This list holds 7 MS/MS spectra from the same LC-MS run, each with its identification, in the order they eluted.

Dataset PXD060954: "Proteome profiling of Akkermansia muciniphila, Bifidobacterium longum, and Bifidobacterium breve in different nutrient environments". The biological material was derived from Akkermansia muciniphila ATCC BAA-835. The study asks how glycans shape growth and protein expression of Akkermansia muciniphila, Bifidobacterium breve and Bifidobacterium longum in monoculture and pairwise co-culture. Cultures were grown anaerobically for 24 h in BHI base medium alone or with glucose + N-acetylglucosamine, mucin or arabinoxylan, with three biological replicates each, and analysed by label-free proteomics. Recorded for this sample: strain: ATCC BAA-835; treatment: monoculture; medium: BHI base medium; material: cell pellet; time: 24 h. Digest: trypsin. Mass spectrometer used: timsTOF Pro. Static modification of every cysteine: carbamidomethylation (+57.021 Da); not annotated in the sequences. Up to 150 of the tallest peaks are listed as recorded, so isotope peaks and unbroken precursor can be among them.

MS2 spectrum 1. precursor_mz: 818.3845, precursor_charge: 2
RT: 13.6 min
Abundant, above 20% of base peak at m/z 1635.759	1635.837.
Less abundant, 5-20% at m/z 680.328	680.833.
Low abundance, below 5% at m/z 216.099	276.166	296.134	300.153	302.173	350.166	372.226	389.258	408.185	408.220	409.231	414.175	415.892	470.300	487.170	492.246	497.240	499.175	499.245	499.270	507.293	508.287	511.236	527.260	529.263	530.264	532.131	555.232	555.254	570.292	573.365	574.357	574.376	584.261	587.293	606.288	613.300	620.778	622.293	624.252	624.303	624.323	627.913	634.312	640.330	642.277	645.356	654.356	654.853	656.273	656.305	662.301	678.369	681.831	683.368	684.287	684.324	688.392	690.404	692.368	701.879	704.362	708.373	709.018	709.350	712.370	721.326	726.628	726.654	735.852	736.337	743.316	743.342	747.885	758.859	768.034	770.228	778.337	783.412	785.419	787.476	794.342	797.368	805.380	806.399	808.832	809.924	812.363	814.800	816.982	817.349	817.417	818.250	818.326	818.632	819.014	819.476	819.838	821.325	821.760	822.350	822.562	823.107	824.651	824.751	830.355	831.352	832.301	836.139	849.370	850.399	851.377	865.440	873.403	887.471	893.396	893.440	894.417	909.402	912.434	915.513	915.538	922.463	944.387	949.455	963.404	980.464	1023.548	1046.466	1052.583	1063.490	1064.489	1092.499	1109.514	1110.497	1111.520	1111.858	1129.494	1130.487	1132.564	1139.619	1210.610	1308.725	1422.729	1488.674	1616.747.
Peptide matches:
1. FEHLESSPSDVGGFK (fairly confident)
Monoisotopic mass: 1634.7577 Da
Error: -2.0 ppm
Protein match: Peptide chain release factor 1 (prfA, B2UL99)
Position in protein: 146-160
Stretches of unproven order: S9-D10, G12-K15
What each peak is: 408.220 -> y_4+; 414.175 -> b_3+; 507.293 -> y_5+; 527.260 -> b_4+; 555.254 -> y_11++; 656.305 -> b_5+; 680.328 -> y_13++; 680.833 -> y_13++ iso1; 709.350 -> y_7+; 735.852 -> y_14-H2O++; 736.337 -> b_14-H2O++; 743.342 -> b_6+; 806.399 -> y_8+; 812.363 -> b_7-H2O+; 830.355 -> b_7+; 831.352 -> b_7+ iso1; 893.440 -> y_9+; 909.402 -> b_8-H2O+; 980.464 -> y_10+; 1109.514 -> y_11+; 1488.674 -> y_14+; 1635.759 -> precursor+
Further peaks fit a co-eluting peptide: AAADPASHQVDIALTR [z=2] - 276.166 -> y_2+; 584.261 -> b_7+; 688.392 -> y_6+; 721.326 -> b_8+; 1052.583 -> y_9+; 1139.619 -> y_10+; 1422.729 -> y_13+

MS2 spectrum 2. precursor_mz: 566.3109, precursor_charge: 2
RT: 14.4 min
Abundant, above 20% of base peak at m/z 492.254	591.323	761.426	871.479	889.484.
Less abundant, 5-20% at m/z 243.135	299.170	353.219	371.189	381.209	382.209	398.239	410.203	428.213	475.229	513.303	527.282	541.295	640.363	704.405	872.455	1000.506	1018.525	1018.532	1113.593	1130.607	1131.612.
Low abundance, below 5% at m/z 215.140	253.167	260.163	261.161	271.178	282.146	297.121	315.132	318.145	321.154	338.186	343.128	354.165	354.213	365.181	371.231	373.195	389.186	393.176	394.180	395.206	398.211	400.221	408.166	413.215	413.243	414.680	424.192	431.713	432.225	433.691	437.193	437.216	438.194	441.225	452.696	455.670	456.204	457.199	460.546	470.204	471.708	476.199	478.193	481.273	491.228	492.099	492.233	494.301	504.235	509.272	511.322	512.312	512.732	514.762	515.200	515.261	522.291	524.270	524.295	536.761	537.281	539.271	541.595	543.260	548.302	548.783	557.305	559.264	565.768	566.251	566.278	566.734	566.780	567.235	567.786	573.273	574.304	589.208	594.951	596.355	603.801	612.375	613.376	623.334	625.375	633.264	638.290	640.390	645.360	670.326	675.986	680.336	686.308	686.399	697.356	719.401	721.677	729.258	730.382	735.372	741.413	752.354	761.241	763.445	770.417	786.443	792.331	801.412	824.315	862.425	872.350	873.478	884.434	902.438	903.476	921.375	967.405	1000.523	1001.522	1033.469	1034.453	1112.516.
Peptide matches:
1. LEQGIVPGYR (confident)
Monoisotopic mass: 1130.6084 Da
Error: -1.0 ppm
Protein match: Carbamoyl phosphate synthase large chain (carB, B2URJ1)
Position in protein: 510-519
Stretches of unproven order: G8-R10
What each peak is: 215.140 -> a_2+; 243.135 -> b_2+; 299.170 -> internal QGI; 318.145 -> internal PGY; 321.154 -> y_2-NH3+; 354.165 -> b_3-NH3+; 371.189 -> b_3+; 395.206 -> y_3+; 398.239 -> internal QGIV; 410.203 -> b_4-H2O+; 428.213 -> b_4+; 475.229 -> y_4-NH3+; 492.254 -> y_4+; 513.303 -> a_5+; 524.270 -> b_5-NH3+; 541.295 -> b_5+; 557.305 -> precursor-H2O++; 591.323 -> y_5+; 623.334 -> b_6-NH3+; 640.363 -> b_6+; 704.405 -> y_6+; 719.401 -> b_7-H2O+; 761.426 -> y_7+; 872.455 -> y_8-NH3+; 889.484 -> y_8+; 1000.523 -> y_9-H2O+; 1001.522 -> y_9-H2O+ iso1; 1018.532 -> y_9+; 1131.612 -> precursor+

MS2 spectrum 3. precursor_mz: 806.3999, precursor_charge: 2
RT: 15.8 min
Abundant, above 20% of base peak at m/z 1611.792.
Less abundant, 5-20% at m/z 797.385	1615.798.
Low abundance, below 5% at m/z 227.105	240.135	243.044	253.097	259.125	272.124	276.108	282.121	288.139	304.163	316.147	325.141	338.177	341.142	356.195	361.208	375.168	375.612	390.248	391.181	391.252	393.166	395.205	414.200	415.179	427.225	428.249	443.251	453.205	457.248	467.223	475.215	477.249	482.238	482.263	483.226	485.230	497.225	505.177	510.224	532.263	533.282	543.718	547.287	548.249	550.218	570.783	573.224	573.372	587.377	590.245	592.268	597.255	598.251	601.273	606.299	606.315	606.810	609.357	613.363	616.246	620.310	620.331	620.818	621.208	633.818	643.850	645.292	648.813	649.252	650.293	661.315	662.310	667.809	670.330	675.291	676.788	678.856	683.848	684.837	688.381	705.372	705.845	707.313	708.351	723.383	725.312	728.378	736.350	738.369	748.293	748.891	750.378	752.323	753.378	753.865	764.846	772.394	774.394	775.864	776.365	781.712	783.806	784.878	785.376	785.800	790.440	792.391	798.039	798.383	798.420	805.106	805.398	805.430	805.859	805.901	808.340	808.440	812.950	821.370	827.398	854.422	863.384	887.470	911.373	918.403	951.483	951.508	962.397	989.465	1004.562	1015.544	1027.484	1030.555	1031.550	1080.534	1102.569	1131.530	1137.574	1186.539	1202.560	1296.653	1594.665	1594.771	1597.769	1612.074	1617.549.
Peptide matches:
1. DSLGHSQILELDER (fairly confident)
Monoisotopic mass: 1610.7900 Da
Error: -3.0 ppm
Protein match: DNA polymerase III subunit alpha (Amuc_0374, B2UNA1)
Position in protein: 1144-1157
Stretches of unproven order: L11-D12, E13-R14
What each peak is: 304.163 -> y_2+; 316.147 -> b_3+; 510.224 -> b_5+; 532.263 -> y_4+; 597.255 -> b_6+; 620.310 -> y_10++; 620.818 -> y_10++ iso1; 661.315 -> y_5+; 705.372 -> y_12++; 707.313 -> b_7-H2O+; 725.312 -> b_7+; 748.891 -> y_13++; 774.394 -> y_6+; 797.385 -> precursor-H2O++; 821.370 -> b_8-NH3+; 887.470 -> y_7+; 951.483 -> b_9+; 1015.544 -> y_8+; 1080.534 -> b_10+; 1102.569 -> y_9+; 1296.653 -> y_11+; 1611.792 -> precursor+

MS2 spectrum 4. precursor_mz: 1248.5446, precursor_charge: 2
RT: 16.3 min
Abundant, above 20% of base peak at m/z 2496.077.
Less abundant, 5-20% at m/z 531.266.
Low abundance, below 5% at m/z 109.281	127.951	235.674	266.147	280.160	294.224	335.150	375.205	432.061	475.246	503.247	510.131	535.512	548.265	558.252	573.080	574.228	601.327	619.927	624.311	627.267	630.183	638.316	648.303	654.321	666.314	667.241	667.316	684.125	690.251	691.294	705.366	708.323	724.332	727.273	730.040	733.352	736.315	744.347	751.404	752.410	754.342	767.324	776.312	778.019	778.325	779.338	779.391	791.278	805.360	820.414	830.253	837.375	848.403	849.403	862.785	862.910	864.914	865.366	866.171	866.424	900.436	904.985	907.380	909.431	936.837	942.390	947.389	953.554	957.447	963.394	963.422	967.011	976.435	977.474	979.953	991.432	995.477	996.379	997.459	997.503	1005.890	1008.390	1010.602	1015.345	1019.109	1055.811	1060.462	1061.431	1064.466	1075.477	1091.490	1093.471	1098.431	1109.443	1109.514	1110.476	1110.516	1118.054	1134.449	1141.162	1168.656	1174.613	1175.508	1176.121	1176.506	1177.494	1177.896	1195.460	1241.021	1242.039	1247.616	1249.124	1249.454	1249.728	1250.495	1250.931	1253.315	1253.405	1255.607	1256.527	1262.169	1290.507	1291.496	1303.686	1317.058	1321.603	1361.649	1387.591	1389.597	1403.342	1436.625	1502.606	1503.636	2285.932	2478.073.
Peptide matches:
1. PIYEYISENPDDPGQSCPVCR (fairly confident)
Monoisotopic mass: 2495.0733 Da
Error: +0.5 ppm
Protein match: Regulatory protein, FmdB family (Amuc_0556, B2UP24)
Position in protein: 2-22
Stretches of unproven order: P1-I2, Y3-E4, G14-Q15, P18-V19, C20-R21
What each peak is: 335.150 -> y_2+; 503.247 -> b_4+; 531.266 -> y_4+; 638.316 -> a_5+; 648.303 -> b_5-H2O+; 666.314 -> b_5+; 691.294 -> y_5+; 751.404 -> a_6+; 752.410 -> a_6+ iso1; 778.325 -> y_6+; 779.391 -> b_6+; 848.403 -> b_7-H2O+; 849.403 -> b_7-H2O+ iso1; 866.424 -> b_7+; 907.380 -> y_16-NH3++; 963.422 -> y_8+; 977.474 -> b_8-H2O+; 995.477 -> b_8+; 1060.462 -> y_9+; 1091.490 -> b_9-H2O+; 1109.514 -> b_9+; 1110.516 -> b_9+ iso1; 1134.449 -> y_19-H2O++; 1175.508 -> y_10+; 1176.506 -> y_10+ iso1; 1290.507 -> y_11+; 1321.603 -> b_11+; 1387.591 -> y_12+; 1436.625 -> b_12+; 2285.932 -> y_19+; 2496.077 -> precursor+

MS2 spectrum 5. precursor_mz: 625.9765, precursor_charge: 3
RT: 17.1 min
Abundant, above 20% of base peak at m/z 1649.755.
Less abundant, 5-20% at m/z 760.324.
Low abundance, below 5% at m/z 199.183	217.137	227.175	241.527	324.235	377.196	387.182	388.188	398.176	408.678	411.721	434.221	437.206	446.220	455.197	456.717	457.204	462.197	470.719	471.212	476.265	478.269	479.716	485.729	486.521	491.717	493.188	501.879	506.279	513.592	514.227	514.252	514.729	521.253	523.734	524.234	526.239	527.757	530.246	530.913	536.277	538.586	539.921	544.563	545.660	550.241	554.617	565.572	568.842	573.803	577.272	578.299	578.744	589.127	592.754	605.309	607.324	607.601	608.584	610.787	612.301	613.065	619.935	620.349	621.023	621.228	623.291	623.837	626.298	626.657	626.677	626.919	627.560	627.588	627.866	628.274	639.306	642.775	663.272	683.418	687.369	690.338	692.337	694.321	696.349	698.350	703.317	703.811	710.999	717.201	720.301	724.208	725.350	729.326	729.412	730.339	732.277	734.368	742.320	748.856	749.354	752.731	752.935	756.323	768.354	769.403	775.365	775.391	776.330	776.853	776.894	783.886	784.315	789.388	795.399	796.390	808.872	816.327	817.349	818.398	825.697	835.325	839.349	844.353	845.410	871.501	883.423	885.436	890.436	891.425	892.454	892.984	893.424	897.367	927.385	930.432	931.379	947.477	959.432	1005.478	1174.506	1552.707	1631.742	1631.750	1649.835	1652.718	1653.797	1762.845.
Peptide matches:
1. IIPFDREDPTSEVMAR (fairly confident)
Monoisotopic mass: 1874.9196 Da
Error: -6.4 ppm
Protein match: 6-carboxy-5,6,7,8-tetrahydropterin synthase (Amuc_2146, B2UPS6)
Position in protein: 90-105
Stretches of unproven order: D5-E7, P9-T10, M14-R16
What each peak is: 199.183 -> a_2+; 227.175 -> b_2+; 377.196 -> y_3+; 388.188 -> y_7-H2O++; 437.206 -> y_8-NH3++; 476.265 -> y_4+; 514.252 -> internal PTSEV; 605.309 -> y_5+; 692.337 -> y_6+; 694.321 -> y_12-H2O++; 703.317 -> y_12++; 760.324 -> internal PFDRED; 768.354 -> y_13-NH3++; 776.853 -> y_13++; 890.436 -> y_8+; 1005.478 -> y_9+; 1552.707 -> y_13+; 1631.750 -> y_14-H2O+; 1649.755 -> y_14+; 1762.845 -> y_15+

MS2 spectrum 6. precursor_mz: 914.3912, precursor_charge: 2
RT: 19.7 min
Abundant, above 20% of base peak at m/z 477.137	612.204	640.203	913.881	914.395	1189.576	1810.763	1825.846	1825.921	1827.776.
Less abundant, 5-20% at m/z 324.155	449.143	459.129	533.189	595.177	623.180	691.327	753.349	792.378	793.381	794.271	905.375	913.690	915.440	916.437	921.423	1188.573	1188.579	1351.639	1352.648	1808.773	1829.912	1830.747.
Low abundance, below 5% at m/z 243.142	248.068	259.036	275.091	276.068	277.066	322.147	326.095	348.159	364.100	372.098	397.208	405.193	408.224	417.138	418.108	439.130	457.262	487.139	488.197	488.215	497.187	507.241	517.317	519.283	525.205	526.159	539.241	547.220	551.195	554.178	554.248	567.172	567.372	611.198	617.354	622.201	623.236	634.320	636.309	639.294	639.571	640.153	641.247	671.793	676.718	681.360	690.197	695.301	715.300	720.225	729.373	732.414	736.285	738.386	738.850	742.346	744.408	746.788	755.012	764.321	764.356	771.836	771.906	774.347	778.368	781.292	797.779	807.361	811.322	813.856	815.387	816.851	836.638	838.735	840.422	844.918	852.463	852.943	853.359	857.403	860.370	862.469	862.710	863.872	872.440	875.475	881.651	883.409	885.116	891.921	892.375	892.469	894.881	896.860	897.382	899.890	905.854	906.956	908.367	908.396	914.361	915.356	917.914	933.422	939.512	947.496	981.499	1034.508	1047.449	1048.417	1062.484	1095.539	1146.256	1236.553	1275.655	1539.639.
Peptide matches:
1. DCSNYPGLETGCWLR (fairly confident)
Monoisotopic mass: 1826.7716 Da
Error: -2.1 ppm
Protein match: Cobyric acid synthase (cobQ, B2UM57)
Position in protein: 321-335
Stretches of unproven order: D1-C2, S3-N4, P6-G7, C12-R15
What each peak is: 248.068 -> a_2+; 276.068 -> b_2+; 397.208 -> internal PGLE; 449.143 -> a_4+; 459.129 -> b_4-H2O+; 477.137 -> b_4+; 612.204 -> a_5+; 623.180 -> b_5-NH3+; 634.320 -> y_4+; 640.203 -> b_5+; 691.327 -> y_5+; 720.225 -> b_6-NH3+; 792.378 -> y_6+; 793.381 -> y_6+ iso1; 794.271 -> b_7+; 905.375 -> precursor-H2O++; 914.395 -> precursor++; 921.423 -> y_7+; 1034.508 -> y_8+; 1188.579 -> y_10+; 1351.639 -> y_11+; 1352.648 -> y_11+ iso1; 1827.776 -> precursor+

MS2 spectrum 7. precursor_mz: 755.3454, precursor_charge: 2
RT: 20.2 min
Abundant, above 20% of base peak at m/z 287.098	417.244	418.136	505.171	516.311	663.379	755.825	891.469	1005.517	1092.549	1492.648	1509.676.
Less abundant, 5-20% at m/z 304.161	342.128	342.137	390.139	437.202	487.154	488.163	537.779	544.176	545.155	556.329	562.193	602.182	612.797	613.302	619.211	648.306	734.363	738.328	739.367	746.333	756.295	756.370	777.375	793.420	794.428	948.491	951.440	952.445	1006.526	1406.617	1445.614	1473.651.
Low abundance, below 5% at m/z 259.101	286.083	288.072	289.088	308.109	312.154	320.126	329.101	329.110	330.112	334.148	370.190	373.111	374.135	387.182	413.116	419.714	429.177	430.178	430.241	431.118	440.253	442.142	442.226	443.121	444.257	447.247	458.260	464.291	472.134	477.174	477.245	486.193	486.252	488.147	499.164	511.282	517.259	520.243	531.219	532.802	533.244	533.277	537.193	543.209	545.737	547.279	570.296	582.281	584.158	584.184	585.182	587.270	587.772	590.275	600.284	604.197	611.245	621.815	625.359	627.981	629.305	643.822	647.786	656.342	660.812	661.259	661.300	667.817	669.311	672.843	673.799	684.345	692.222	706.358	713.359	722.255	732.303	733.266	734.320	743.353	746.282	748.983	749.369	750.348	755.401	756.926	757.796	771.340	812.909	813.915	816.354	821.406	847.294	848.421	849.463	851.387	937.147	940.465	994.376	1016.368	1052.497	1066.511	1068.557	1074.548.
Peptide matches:
1. DGNMSGGPMFVLER (confident)
Monoisotopic mass: 1508.6752 Da
Error: +0.7 ppm
Protein match: Amino acid carrier protein (Amuc_0040, B2UL98)
Position in protein: 136-149
Stretches of unproven order: D1-G2, P8-M9, E13-R14
What each peak is: 259.101 -> a_3+; 287.098 -> b_3+; 304.161 -> y_2+; 390.139 -> a_4+; 417.244 -> y_3+; 418.136 -> b_4+; 477.174 -> a_5+; 487.154 -> b_5-H2O+; 488.147 -> b_5-NH3+; 505.171 -> b_5+; 516.311 -> y_4+; 537.779 -> y_10-H2O++; 544.176 -> b_6-H2O+; 545.155 -> b_6-NH3+; 562.193 -> b_6+; 602.182 -> b_7-NH3+; 619.211 -> b_7+; 660.812 -> y_12-NH3++; 663.379 -> y_5+; 669.311 -> y_12++; 746.333 -> precursor-H2O++; 847.294 -> b_9+; 891.469 -> y_7+; 948.491 -> y_8+; 994.376 -> b_10+; 1005.517 -> y_9+; 1006.526 -> y_9+ iso1; 1074.548 -> y_10-H2O+; 1092.549 -> y_10+; 1509.676 -> precursor+